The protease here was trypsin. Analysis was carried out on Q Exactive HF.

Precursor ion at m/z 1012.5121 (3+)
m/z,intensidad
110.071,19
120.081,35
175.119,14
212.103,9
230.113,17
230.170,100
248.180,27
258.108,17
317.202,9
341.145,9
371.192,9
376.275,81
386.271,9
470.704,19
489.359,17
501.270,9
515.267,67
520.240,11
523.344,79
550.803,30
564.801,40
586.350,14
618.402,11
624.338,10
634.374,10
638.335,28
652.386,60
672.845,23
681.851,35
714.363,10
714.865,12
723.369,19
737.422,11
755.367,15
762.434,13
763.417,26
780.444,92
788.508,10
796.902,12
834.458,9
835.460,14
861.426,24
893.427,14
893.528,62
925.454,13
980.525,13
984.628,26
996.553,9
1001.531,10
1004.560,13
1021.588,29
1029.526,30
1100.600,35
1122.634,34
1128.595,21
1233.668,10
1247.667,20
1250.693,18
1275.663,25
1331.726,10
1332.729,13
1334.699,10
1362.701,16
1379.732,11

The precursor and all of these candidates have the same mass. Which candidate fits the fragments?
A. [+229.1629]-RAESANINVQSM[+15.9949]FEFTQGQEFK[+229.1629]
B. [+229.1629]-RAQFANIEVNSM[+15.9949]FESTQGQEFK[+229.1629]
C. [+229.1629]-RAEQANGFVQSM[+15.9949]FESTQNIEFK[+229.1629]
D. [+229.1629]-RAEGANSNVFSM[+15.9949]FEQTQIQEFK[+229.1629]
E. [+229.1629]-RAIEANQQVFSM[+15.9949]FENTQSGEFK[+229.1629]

[+229.1629]-RAEGANSNVFSM[+15.9949]FEQTQIQEFK[+229.1629], candidate D.

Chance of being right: 0.99
Fragment ions:
m/z 230.17: intact tag
m/z 780.44: y4
m/z 376.28: y1
m/z 523.34: y2
m/z 515.27: b8++
m/z 893.53: y5
m/z 652.39: y3
m/z 564.80: b9++
m/z 120.08: immonium F
m/z 681.85: b11++
m/z 1100.60: a9
m/z 1122.63: y7
m/z 1029.53: b8
m/z 1021.59: y6
m/z 638.34: b10++
m/z 763.42: y4-NH3
m/z 1275.66: b10
m/z 672.85: b11-H2O++
m/z 1128.60: b9
m/z 1247.67: a10
m/z 1250.69: y8
m/z 230.11: internal QT
m/z 258.11: internal EQ
m/z 1362.70: b11
m/z 755.37: b12++
m/z 893.43: b14++
m/z 586.35: b3
m/z 1004.56: y6-NH3
m/z 762.43: y4-H2O
m/z 1379.73: y9
m/z 1233.67: y8-NH3
m/z 634.37: y3-H2O
m/z 1001.53: a8
m/z 1334.70: a11
m/z 212.10: internal QT-H2O
m/z 386.27: b1
m/z 371.19: internal IQE